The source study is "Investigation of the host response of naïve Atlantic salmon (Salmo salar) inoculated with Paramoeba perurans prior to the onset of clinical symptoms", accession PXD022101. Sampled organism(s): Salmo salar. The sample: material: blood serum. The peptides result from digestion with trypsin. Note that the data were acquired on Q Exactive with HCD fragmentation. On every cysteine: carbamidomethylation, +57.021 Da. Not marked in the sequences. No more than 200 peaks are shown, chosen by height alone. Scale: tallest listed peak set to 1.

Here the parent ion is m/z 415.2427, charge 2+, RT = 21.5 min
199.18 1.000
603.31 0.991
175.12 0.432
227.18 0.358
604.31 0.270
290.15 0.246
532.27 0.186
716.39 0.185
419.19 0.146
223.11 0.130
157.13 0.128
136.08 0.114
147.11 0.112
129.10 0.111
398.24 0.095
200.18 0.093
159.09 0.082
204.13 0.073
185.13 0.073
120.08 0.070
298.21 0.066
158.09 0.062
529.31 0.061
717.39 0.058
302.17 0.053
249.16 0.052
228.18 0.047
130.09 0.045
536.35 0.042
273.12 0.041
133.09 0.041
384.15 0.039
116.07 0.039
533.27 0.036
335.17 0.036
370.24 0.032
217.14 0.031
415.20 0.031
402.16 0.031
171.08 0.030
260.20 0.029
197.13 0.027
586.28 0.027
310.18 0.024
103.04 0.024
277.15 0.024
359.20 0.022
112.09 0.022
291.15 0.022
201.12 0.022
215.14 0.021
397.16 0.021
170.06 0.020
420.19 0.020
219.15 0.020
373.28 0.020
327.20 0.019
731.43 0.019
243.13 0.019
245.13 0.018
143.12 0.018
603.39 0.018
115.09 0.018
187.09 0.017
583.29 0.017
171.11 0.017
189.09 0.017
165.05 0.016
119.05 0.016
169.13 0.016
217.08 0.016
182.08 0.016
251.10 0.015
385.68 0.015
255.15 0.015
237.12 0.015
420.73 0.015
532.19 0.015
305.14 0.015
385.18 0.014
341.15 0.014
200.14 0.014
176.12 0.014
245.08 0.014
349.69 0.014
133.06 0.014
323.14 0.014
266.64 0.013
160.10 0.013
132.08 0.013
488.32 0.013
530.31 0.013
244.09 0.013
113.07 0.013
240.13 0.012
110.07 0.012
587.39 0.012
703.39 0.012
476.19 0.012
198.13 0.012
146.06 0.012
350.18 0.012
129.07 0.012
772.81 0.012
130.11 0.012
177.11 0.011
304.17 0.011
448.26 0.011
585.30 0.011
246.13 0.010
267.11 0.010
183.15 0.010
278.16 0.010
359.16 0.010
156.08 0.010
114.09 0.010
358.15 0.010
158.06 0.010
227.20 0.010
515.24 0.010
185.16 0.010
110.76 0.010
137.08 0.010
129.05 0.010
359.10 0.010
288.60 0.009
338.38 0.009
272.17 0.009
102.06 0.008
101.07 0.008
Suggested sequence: LLAIEDR
Probability correct: 99%
Modifications: none
Molecular formula: C36H64N10O12
Calculated mass: 828.4705 Da
Share of listed intensity explained: 66%
Backbone bonds with an ion: 6 of 6
Source protein: Olfactomedin-like protein 3A (olfml3b, A0A1S3LAK8)
Position in protein: 29-35
Taxon: Salmo salar
Precursor neutral mass: 828.471 Da
Annotation: 175.12 (y1 +R), 290.15 (y2 +D), 419.19 (y3 +E), 532.27 (y4 +I), 266.64 (y4^2+), 603.31 (y5 +A), 716.39 (y6 +L), 227.18 (b2 +LL), 298.21 (b3 +A), 158.09 (y1-NH3), 273.12 (y2-NH3), 402.16 (y3-NH3), 515.24 (y4-NH3), 585.30 (y5-H2O), 586.28 (y5-NH3), 350.18 (y6-NH3^2+), 199.18 (a2), 157.13 (internal-LA-CO), 185.13 (internal-LA), 215.14 (internal-IE-CO), 217.08 (internal-ED-CO), 243.13 (internal-IE), 245.08 (internal-ED), 102.06 (immonium E), 112.09 (immonium R-NH3), 176.12 (y1 isotope), 200.18 (a2 isotope), 228.18 (b2 isotope), 291.15 (y2 isotope), 420.19 (y3 isotope), 533.27 (y4 isotope), 604.31 (y5 isotope), 717.39 (y6 isotope)